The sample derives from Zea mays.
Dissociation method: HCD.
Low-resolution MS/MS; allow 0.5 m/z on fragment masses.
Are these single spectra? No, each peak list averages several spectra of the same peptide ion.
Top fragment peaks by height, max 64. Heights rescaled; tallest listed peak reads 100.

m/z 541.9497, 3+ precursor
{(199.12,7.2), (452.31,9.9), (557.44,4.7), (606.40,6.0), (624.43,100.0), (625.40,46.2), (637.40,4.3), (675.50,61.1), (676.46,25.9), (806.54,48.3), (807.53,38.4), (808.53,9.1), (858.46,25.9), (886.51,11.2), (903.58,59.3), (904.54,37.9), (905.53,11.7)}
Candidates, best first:
* HILEMPPMTAQVTR, probability 0.90
Mods: none; Molecular formula: C70H118N20O20S2; Calculated mass: 1622.8273 Da; Backbone bonds with an ion: 4 of 13; Residues the ladder does not order: H1-M5, T9-R14
Identified fragments:
{(199.12,7.2) none, (452.31,9.9) y8^2, (557.44,4.7) none, (606.40,6.0) b5-18, (624.43,100.0) b5, (625.40,46.2) none, (637.40,4.3) none, (675.50,61.1) y6, (676.46,25.9) y6 M+1, (806.54,48.3) y7, (807.53,38.4) none, (808.53,9.1) none, (858.46,25.9) none, (886.51,11.2) y8-17, (903.58,59.3) y8, (904.54,37.9) y8 M+1, (905.53,11.7) none}